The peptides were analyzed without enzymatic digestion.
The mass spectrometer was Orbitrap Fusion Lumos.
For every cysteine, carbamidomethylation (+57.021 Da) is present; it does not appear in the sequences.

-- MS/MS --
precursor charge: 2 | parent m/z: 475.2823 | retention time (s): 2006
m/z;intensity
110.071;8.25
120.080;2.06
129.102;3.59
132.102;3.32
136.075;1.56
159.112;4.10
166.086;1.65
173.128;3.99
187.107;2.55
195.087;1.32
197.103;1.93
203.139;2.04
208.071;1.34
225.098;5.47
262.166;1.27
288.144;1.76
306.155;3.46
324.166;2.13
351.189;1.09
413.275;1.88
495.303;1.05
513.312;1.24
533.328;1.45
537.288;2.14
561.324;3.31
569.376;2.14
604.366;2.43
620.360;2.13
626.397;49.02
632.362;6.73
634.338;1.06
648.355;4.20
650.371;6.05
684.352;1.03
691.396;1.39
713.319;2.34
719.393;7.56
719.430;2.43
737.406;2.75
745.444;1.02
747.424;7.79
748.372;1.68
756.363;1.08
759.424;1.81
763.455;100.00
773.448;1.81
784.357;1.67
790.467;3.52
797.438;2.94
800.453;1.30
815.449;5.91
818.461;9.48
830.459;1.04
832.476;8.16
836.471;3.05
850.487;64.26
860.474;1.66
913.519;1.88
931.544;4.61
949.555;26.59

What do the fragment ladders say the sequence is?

The uncharged mass of the precursor at m/z 475.2823 (2+) is 948.550 Da.

The y series is read from the C-terminus and starts from water plus a proton (19.018):
y1 132.102: +113.084 = L/I
y2 203.139: +71.037 = A
y4 413.275: +210.136 = a gap consistent with L/I + P
y5 569.376: +156.101 = R
y6 626.397: +57.021 = G
y7 763.455: +137.058 = H
y8 850.487: +87.032 = S
From the last y ion to the intact peptide (MH+): 99.07 = V

b series, read from the N-terminus, beginning at a proton (1.007):
b2 187.107: +186.100 = a gap consistent with S + V
b3 324.166: +137.059 = H
b5 537.288: +213.122 = a gap consistent with G + R, or N + V
b6 634.338: +97.050 = P
b7 747.424: +113.086 = L/I
b8 818.461: +71.037 = A
The gap from the last b ion to the whole peptide (MH+, less water) is 113.09, which corresponds to L/I

This spectrum was matched to VSHGRPLAL, which has a computed mass of 948.550 Da. The mass differences alone cannot distinguish L from I.

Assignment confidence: confident, 99%
Interpreted peaks: 110.071 imm. H, 132.102 y1, 159.112 a2, 187.107 b2, 195.087 int(HG), 197.103 int(SH-CO), 203.139 y2, 225.098 int(SH), 306.155 b3-H2O, 324.166 b3, 351.189 int(HGR), 413.275 y4, 537.288 b5, 569.376 y5, 626.397 y6, 634.338 b6, 719.430 a7, 747.424 b7, 763.455 y7, 790.467 a8, 800.453 b8-H2O, 818.461 b8, 832.476 y8-H2O, 850.487 y8, 949.555 prec